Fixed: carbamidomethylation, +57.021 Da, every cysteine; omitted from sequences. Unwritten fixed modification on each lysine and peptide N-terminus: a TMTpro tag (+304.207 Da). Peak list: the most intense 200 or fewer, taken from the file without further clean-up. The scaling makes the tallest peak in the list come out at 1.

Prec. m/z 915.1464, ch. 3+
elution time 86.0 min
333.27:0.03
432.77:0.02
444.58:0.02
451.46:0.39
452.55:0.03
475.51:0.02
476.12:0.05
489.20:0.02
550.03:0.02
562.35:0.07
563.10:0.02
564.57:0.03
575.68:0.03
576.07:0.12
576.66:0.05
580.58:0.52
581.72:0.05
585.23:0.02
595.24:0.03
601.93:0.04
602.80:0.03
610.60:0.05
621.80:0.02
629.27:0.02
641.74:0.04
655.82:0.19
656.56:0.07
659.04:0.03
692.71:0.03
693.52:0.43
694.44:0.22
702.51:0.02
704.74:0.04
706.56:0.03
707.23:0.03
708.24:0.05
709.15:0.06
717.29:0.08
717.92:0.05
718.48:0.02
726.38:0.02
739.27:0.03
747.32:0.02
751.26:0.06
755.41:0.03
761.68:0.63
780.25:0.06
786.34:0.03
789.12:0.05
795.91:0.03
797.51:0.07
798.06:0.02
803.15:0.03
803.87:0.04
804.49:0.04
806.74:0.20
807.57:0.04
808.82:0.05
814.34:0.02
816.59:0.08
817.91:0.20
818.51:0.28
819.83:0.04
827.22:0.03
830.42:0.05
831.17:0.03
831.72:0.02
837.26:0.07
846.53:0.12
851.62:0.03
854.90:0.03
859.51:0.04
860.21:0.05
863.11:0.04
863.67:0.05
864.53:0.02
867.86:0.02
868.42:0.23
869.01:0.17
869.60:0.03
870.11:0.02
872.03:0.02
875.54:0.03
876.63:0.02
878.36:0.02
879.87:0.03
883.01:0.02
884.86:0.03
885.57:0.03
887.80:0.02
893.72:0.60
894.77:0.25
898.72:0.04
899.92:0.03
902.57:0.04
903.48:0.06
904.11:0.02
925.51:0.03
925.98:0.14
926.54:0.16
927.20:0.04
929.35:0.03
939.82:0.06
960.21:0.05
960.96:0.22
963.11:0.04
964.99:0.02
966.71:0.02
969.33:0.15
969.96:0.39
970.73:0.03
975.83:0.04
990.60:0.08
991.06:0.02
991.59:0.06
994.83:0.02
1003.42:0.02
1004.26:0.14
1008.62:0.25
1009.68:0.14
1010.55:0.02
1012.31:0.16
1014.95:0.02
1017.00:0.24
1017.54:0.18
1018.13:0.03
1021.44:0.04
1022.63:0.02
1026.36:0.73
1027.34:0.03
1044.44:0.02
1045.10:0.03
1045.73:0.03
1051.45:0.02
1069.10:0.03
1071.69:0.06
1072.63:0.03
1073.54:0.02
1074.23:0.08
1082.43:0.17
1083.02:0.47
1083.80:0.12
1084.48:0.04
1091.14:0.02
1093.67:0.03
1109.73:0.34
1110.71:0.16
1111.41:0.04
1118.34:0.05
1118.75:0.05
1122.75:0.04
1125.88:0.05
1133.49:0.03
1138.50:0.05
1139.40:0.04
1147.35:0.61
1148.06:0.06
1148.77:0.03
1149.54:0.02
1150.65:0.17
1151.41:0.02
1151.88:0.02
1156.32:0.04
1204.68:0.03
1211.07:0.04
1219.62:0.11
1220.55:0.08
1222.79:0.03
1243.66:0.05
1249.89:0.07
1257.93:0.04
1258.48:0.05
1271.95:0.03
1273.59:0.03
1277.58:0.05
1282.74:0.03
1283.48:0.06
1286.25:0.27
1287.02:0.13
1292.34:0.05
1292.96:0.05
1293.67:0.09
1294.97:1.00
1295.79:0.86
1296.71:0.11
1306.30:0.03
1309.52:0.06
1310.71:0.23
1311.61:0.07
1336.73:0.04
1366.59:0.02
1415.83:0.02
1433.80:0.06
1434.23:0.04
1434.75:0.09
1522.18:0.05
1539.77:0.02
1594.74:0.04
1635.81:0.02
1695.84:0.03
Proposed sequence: RCELSAECPNLTDSLLEK
Confidence in the match: near certain
Elemental formula: C103[13C]14H197N27[15N]4O39S2; Monoisotopic mass: 2742.4177 Da; Mass error: -0.1 ppm; Matched intensity: 44%; Cleavages seen: 11 of 17; Source protein: Beta-crystallin B3 (Crybb3, Q9JJU9); Position in protein: 38-55; Species: Mus musculus; Neutral mass: 2742.417 Da
Fragment annotation: y1 (451.46), y2 (580.58), y3 (693.52), y4 (806.74), y5 (893.72), y6 (1008.62), y7 (1109.73), y8 (1222.79), b4 (863.67), b7 (1150.65), b7²⁺ (576.07), b8 (1310.71), b8²⁺ (655.82), b10²⁺ (761.68), b11²⁺ (817.91), b12²⁺ (868.42), b13²⁺ (925.98), b15²⁺ (1026.36), b16²⁺ (1083.02), b17²⁺ (1147.35), b4-NH3 (846.53), b8-NH3 (1293.67), b15-H2O²⁺ (1017.00), y1+i (452.55), y2+i (581.72), y3+i (694.44), y4+i (807.57), b4+i (864.53), y5+i (894.77), y6+i (1009.68), y7+i (1110.71), b8+i (1311.61)

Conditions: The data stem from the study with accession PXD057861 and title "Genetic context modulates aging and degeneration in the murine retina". The sample derives from Mus musculus. Sample details: material: retina; mixed conditions: nine mouse strains at 4, 12 and 18 months, both sexes, plus pooled carrier channel. Proteins were subjected to digestion with trypsin. Spectra were acquired by CID fragmentation; the instrument was Orbitrap Eclipse. Expect fragment mass errors of up to 0.5 m/z.